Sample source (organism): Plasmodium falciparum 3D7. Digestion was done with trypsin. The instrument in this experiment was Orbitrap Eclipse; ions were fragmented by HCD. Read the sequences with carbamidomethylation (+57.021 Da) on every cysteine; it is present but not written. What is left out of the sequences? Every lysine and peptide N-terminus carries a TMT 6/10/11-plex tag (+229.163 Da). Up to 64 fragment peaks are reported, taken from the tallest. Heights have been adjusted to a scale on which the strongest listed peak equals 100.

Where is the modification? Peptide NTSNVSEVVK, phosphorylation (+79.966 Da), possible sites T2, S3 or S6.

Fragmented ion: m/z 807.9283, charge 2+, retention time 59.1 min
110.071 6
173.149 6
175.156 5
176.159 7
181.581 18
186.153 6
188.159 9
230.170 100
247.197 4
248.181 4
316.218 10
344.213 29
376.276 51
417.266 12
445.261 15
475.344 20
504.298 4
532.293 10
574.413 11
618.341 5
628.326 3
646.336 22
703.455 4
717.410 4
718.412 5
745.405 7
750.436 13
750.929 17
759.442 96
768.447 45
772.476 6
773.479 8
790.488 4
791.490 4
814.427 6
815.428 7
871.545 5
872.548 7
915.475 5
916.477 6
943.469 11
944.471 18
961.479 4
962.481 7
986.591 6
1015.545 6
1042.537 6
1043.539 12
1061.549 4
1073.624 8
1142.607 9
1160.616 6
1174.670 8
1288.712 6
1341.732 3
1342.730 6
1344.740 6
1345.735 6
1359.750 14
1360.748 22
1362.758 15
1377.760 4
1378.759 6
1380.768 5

Modification site S6, peptide NTSNVS[Phospho]EVVK. The ion evidence from b3 at 532.293, b4 at 646.336 and b5 at 745.405 matches a modified S6 and not a modification on S3. Compatible with b2 at 445.261, b3 at 532.293 and b4 at 646.336: S6. Not compatible: T2.

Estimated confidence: firm
What each peak is: cleaved tag at 230.170, y1 at 376.276, b1 at 344.213, b4 at 646.336, y2 at 475.344, b2 at 445.261, a2 at 417.266, b7-98 at 943.469, y3 at 574.413, a1 at 316.218, b3 at 532.293, b5 at 745.405, b8-98 at 1042.537, y5-98 at 772.476, b6-98 at 814.427, a4 at 618.341, y6-98 at 871.545, y4 at 703.455, a5 at 717.410, a3 at 504.298, b4-18 at 628.326